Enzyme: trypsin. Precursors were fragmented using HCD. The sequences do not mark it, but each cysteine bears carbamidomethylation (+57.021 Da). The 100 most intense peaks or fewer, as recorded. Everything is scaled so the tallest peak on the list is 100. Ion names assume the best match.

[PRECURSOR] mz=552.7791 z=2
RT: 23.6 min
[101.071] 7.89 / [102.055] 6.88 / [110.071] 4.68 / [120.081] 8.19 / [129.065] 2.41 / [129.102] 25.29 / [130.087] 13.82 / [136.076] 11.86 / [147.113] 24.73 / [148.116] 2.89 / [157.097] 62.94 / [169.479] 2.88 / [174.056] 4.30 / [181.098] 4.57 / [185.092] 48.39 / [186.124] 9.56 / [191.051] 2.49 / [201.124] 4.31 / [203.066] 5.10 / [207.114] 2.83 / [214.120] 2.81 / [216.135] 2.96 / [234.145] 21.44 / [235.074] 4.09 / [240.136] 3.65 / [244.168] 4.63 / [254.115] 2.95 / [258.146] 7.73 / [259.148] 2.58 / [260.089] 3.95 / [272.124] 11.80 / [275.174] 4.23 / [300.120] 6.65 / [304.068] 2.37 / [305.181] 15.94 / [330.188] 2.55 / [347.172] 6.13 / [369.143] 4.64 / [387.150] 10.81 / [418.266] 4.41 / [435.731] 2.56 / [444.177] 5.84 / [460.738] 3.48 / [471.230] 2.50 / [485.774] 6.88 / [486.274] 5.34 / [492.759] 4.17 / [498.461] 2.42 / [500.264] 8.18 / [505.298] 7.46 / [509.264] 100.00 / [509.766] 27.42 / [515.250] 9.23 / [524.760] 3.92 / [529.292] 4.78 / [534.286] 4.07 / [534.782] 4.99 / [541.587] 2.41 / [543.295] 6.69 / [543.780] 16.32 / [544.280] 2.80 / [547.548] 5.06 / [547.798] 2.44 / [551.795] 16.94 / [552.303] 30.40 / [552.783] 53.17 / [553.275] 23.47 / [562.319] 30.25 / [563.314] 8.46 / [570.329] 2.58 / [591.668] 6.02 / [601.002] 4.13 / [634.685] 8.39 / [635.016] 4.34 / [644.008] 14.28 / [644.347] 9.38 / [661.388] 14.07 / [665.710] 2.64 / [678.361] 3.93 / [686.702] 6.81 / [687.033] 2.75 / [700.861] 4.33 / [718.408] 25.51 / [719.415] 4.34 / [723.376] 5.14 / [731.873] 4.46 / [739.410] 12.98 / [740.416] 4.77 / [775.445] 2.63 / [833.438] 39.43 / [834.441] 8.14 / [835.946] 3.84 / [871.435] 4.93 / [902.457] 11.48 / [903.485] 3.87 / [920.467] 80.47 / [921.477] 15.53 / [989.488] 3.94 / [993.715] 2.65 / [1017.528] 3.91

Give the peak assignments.
- y1, 147.113
- y2, 234.145
- y3, 305.181
- y4, 418.266
- y5, 505.298
- y6, 562.319
- y7, 661.388
- y8, 718.408
- y9, 833.438
- y10, 920.467
- y10^2+, 460.738
- y11, 1017.528
- y11^2+, 509.264
- b2, 185.092
- b3, 272.124
- b4, 387.150
- b5, 444.177
- y1-H2O, 129.102
- y1-NH3, 130.087
- y2-H2O, 216.135
- y10-H2O, 902.457
- y11-H2O^2+, 500.264
- b3-H2O, 254.115
- b4-H2O, 369.143
- a2, 157.097
- p-H2O^2+, 543.780
- p^2+, 552.783
- SL internal, 201.124
- SN[+0.9840] internal, 203.066
- GVG internal, 214.120
- GSL-H2O internal, 240.136
- GSL internal, 258.146
- SN[+0.9840]G internal, 260.089
- PSN[+0.9840] internal, 300.120
- y1 iso1, 148.116
- GSL internal iso1, 259.148
- y11^2+ iso1, 509.766
- p-H2O^2+ iso1, 544.280
- y8 iso1, 719.415
- y9 iso1, 834.441
- y10 iso1, 921.477

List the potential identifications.
SPSN[+0.9840]GVGSLASK
Match confidence: near certain, 99%

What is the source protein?
Trimeric intracellular cation channel type B (TMEM38B, Q9NVV0), residues 262 to 273.